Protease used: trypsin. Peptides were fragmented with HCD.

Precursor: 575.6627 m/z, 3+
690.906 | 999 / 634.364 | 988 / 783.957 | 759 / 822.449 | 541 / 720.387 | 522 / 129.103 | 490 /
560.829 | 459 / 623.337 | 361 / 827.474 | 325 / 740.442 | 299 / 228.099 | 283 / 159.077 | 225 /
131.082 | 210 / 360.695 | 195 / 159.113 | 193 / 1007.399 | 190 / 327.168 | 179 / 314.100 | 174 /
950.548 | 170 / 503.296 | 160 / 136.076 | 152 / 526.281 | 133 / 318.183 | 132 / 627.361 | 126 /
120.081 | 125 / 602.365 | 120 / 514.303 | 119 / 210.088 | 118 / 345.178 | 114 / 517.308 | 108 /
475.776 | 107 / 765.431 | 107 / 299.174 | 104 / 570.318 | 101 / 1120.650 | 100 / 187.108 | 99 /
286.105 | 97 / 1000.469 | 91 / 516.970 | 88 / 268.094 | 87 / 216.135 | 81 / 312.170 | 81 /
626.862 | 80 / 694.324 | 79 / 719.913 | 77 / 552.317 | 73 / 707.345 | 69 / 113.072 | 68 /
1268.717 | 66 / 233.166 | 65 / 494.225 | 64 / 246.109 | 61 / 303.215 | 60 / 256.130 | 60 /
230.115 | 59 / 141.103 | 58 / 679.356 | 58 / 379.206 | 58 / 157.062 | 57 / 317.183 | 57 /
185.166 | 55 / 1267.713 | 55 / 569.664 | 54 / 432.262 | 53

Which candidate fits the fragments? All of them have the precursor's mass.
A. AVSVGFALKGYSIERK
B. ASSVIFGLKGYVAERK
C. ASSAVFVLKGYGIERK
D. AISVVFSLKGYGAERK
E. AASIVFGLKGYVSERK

The answer is B, ASSVIFGLKGYVAERK. Number of matched b and y ions: 3 for A, 19 for B, 12 for C, 4 for D and 4 for E.

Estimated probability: 99%
Peak annotations: 690.906 is y12++, 634.364 is y11++, 783.957 is y14++, 822.449 is y7, 129.103 is y1-H2O, 560.829 is y10++, 827.474 is y15++, 740.442 is y13++, 228.099 is b3-H2O, 159.077 is b2, 131.082 is a2, 159.113 is internal SV-CO, 327.168 is b4-H2O, 950.548 is y8, 503.296 is y4, 136.076 is immonium Y, 318.183 is internal IFG, 120.081 is immonium F, 602.365 is y5, 345.178 is b4, 475.776 is y8++, 765.431 is y6, 1120.650 is y10, 187.108 is internal SV, 552.317 is y10-NH3++, 1268.717 is y11 iso1, 246.109 is b3, 303.215 is y2, 317.183 is a4, 1267.713 is y11, 569.664 is p-H2O+++, 432.262 is y3